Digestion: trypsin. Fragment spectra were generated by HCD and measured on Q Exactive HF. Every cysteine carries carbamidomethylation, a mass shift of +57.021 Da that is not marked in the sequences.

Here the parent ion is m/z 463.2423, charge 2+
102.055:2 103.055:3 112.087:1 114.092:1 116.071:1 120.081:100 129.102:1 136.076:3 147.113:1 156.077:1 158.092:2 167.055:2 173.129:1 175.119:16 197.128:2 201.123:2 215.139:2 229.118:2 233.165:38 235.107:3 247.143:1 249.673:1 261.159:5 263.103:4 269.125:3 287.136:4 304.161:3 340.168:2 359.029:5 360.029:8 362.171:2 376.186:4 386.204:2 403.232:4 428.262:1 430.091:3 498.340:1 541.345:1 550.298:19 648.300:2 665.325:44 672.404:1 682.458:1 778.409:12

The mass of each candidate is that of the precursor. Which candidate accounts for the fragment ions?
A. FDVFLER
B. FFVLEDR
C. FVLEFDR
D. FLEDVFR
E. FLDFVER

FLDFVER, choice E. Ion matches (b and y): 5 for A, 2 for B, 4 for C, 4 for D and 8 for E.

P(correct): 99%
Identified fragments: 175.119 [y1], 304.161 [y2], 403.232 [y3], 550.298 [y4], 665.325 [y5], 778.409 [y6], 261.159 [b2], 376.186 [b3], 158.092 [y1-17], 287.136 [y2-17], 386.204 [y3-17], 648.300 [y5-17], 233.165 [a2], 201.123 [int LD-28], 229.118 [int LD], 235.107 [int DF-28], 247.143 [int FV], 263.103 [int DF], 362.171 [int DFV], 102.055 [imm(E)], 112.087 [imm(R-17)], 120.081 [imm(F)]